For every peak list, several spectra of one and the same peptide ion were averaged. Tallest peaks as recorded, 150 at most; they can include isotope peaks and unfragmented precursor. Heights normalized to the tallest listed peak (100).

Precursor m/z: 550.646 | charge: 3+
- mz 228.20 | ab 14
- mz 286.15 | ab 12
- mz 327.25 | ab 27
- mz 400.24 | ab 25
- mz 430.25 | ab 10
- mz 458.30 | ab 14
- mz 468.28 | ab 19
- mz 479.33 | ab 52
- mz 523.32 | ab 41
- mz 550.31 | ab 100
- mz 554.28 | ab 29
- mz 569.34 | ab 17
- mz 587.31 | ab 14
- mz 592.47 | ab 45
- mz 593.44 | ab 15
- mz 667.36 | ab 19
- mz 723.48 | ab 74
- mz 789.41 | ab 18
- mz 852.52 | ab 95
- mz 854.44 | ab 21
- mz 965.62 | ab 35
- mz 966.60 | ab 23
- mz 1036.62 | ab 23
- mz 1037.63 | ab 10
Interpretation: GAEAALTALEMINVL[+6.0201]K (prob. 0.99)
Modified residues: a heavy SILAC label on L15; Molecular formula: C66[13C]6H126N18O23S; Matched intensity: 58%; Bonds covered: 8 of 15; Protein: 6,7-dimethyl-8-ribityllumazine synthase (ribE, P61714); Species: Escherichia coli; Stretches of unproven order: G1-A5, N13-K16
Assigned peaks: 479.33 = y(4) | 592.47 = y(5) | 723.48 = y(6) | 852.52 = y(7) | 965.62 = y(8) | 1036.62 = y(9) | 569.34 = y(10)++ | 400.24 = b(5) | 667.36 = b(8)-H2O | 593.44 = y(5) isotope | 966.60 = y(8) isotope | 1037.63 = y(9) isotope

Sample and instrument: The biological source of the sample is Escherichia coli. Note that fragmentation was by HCD. Fragments were measured at unit resolution, so match them within 0.5 m/z.